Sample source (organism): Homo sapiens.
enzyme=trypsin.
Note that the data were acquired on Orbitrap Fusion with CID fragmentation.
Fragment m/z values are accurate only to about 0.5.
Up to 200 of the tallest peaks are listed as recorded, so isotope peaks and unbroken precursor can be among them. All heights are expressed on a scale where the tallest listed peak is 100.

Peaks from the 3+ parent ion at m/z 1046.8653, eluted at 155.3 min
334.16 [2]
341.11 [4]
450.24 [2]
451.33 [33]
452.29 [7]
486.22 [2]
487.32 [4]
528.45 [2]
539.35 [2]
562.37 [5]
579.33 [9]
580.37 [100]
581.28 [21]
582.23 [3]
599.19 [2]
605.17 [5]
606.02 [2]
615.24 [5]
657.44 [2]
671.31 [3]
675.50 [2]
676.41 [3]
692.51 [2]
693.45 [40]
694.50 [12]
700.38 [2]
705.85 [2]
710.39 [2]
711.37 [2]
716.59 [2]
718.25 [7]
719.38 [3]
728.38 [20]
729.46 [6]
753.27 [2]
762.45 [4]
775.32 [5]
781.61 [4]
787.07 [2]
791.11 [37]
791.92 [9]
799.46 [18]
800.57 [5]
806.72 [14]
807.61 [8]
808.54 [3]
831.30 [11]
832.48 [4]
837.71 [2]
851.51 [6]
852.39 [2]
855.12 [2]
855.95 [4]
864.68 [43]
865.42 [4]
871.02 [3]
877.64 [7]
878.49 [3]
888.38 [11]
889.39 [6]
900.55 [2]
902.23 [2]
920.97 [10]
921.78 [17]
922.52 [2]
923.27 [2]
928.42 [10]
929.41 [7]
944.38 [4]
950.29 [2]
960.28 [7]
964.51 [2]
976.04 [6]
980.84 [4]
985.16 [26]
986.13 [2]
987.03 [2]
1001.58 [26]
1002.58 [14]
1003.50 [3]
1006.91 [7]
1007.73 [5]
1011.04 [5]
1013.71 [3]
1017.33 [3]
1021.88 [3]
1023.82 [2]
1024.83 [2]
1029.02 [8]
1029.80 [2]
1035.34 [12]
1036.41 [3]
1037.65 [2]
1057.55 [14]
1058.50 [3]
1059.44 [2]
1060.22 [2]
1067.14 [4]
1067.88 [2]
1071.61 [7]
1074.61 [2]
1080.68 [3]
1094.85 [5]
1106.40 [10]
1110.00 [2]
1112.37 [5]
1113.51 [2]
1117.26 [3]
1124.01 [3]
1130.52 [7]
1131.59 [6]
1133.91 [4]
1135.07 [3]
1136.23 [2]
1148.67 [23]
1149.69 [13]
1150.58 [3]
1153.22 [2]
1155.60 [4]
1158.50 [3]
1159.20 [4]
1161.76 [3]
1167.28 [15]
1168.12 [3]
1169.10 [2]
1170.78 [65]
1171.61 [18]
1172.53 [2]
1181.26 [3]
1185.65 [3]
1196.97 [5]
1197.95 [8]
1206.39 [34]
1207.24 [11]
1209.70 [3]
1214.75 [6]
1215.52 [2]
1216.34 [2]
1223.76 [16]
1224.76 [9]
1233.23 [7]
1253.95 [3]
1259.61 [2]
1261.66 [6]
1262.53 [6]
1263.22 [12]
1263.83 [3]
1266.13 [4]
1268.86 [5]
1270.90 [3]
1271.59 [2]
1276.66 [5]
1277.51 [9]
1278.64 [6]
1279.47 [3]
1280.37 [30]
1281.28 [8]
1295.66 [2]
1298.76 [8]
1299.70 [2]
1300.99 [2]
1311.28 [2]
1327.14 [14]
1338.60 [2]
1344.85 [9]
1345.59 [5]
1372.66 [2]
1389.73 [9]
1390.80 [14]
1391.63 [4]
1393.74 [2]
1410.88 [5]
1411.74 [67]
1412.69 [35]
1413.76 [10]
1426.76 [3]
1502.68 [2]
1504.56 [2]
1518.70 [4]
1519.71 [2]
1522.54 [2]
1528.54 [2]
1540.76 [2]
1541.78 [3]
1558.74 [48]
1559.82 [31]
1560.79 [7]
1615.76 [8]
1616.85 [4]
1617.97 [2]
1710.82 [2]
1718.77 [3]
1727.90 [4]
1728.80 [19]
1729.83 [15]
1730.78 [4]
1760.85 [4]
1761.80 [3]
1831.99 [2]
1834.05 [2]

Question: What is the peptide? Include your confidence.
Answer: {"[Acetyl]-SASAQQLAEELQIFGLDC[Carbamidomethyl]EEALIEK[TMTpro]": "99%"}

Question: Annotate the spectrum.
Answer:
* 341.11 = b4-H2O
* 451.33 = y1
* 452.29 = y1 13C
* 487.32 = b5
* 562.37 = y2-H2O
* 580.37 = y2
* 581.28 = y2 13C
* 615.24 = b6
* 676.41 = y3-NH3
* 693.45 = y3
* 694.50 = y3 13C
* 728.38 = b7
* 729.46 = b7 13C
* 791.11 = y11++
* 799.46 = b8 or b15-H2O++
* 806.72 = y4
* 807.61 = y4 13C
* 864.68 = y12++
* 877.64 = y5
* 878.49 = y5 13C
* 920.97 = y13++
* 928.42 = b9
* 929.41 = b9 13C
* 985.16 = y14++
* 1057.55 = b10
* 1058.50 = b10 13C
* 1106.40 = y16++
* 1167.28 = b21++
* 1170.78 = y17++
* 1206.39 = y18++
* 1223.76 = b22++
* 1280.37 = b23++
* 1295.66 = y8
* 1298.76 = b12
* 1299.70 = b12 13C
* 1327.14 = y20++
* 1344.85 = b24++
* 1390.80 = y21++
* 1411.74 = b13
* 1412.69 = b13 13C
* 1558.74 = b14
* 1559.82 = b14 13C
* 1615.76 = b15
* 1616.85 = b15 13C
* 1727.90 = y12
* 1728.80 = b16
* 1729.83 = b16 13C